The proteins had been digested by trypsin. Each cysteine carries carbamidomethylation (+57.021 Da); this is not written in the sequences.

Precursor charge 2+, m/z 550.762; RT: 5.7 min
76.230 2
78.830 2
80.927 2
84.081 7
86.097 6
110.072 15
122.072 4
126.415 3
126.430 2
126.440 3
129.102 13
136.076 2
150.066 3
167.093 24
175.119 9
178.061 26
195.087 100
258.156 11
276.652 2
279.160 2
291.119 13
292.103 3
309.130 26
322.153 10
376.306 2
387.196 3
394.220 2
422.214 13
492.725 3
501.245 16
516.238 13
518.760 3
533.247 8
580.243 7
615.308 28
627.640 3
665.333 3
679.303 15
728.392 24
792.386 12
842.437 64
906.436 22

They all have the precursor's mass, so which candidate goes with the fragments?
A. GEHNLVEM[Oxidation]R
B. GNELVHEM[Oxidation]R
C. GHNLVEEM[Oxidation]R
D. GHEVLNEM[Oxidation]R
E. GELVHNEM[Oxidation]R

The peptide is GHNLVEEM[Oxidation]R (C).

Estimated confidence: almost certain
Peaks accounted for:
y1: 175.12
y2: 322.15
y4: 580.24
y5: 679.30
y6: 792.39
y7: 906.44
b2: 195.09
b3: 309.13
b4: 422.21
y2-CH4SO: 258.16
y3-CH4SO: 387.20
y4-CH4SO: 516.24
y5-CH4SO: 615.31
y6-CH4SO: 728.39
y7-CH4SO: 842.44
b3-H2O: 291.12
b3-NH3: 292.10
a2: 167.09
a4: 394.22
prec-CH4SO(2+): 518.76
imm(L/I): 86.10
imm(H): 110.07